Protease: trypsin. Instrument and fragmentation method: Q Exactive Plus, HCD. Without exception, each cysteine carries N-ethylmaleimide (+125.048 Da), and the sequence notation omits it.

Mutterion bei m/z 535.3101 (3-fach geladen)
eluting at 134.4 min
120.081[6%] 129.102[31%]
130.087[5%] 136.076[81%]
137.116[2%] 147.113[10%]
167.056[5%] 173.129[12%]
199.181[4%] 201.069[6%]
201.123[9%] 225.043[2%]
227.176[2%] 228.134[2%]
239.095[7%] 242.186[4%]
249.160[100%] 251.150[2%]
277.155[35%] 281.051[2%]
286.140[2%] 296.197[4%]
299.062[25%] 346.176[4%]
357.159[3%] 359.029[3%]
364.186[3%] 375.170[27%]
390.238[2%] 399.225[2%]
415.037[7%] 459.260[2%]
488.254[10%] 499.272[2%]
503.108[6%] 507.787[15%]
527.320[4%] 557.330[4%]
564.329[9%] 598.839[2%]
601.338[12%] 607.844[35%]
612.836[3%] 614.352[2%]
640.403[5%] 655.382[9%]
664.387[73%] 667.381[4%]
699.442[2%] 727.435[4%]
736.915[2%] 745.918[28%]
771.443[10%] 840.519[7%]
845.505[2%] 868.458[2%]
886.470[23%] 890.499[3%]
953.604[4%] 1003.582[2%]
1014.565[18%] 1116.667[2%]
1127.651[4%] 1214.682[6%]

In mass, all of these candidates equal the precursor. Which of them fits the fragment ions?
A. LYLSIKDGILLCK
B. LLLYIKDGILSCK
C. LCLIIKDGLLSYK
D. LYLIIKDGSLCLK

(A)

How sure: 99%
Interpreted peaks: 129.102 -> y1-H2O | 130.087 -> y1-NH3 | 136.076 -> imm. Y | 147.113 -> y1 | 173.129 -> int LS-CO | 199.181 -> int IL-CO | 201.123 -> int LS | 227.176 -> int IL | 242.186 -> int IK | 249.160 -> a2 | 277.155 -> b2 | 286.140 -> int DGI | 346.176 -> int YLS-H2O | 357.159 -> y2-H2O | 364.186 -> int YLS | 375.170 -> y2 | 390.238 -> b3 | 399.225 -> int DGIL | 459.260 -> b4-H2O | 488.254 -> y3 | 499.272 -> y8-NH3(2+) | 507.787 -> y8(2+) | 564.329 -> y9(2+) | 598.839 -> y10-H2O(2+) | 601.338 -> y4 | 607.844 -> y10(2+) | 655.382 -> y11-H2O(2+) | 664.387 -> y11(2+) | 736.915 -> y12-H2O(2+) | 745.918 -> y12(2+) | 771.443 -> y6 | 868.458 -> y7-H2O | 886.470 -> y7 | 890.499 -> b8 | 1003.582 -> b9 | 1014.565 -> y8 | 1116.667 -> b10 | 1127.651 -> y9 | 1214.682 -> y10